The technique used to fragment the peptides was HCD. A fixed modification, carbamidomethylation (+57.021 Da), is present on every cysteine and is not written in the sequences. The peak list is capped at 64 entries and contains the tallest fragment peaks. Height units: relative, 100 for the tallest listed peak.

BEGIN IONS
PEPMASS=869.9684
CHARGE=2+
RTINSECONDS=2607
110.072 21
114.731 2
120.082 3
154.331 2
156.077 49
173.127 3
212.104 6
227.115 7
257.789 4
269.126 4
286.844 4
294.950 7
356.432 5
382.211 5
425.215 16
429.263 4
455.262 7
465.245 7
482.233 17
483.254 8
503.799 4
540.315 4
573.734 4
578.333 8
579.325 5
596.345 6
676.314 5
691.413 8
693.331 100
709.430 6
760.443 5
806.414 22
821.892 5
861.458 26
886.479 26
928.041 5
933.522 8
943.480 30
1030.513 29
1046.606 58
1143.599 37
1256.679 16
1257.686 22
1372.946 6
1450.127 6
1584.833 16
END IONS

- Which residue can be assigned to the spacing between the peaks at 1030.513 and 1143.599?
  The step is 113.086; leucine or isoleucine (L/I) has residue mass 113.084 and matches it.

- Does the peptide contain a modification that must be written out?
  No.

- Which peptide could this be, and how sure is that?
  TPNGLILSHLPNGPTAH
How sure: confident
Also possible: -

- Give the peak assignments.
  110.072 -> Imm-H, 156.077 -> y1, 212.104 -> PN internal, 227.115 -> y2, 269.126 -> PNG internal, 382.211 -> PNGL internal, 425.215 -> y4, 455.262 -> a5, 465.245 -> b5-H2O, 482.233 -> y5, 483.254 -> b5, 578.333 -> b6-H2O, 579.325 -> b6-NH3, 596.345 -> b6, 676.314 -> y7-NH3, 691.413 -> b7-H2O, 693.331 -> y7, 709.430 -> b7, 806.414 -> y8, 861.458 -> p-NH3 2+, 933.522 -> b9, 943.480 -> y9, 1030.513 -> y10, 1046.606 -> b10, 1143.599 -> y11, 1256.679 -> y12, 1257.686 -> b12

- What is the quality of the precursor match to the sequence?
  The m/z should be 869.9654 in theory, so the error is +3.5 ppm.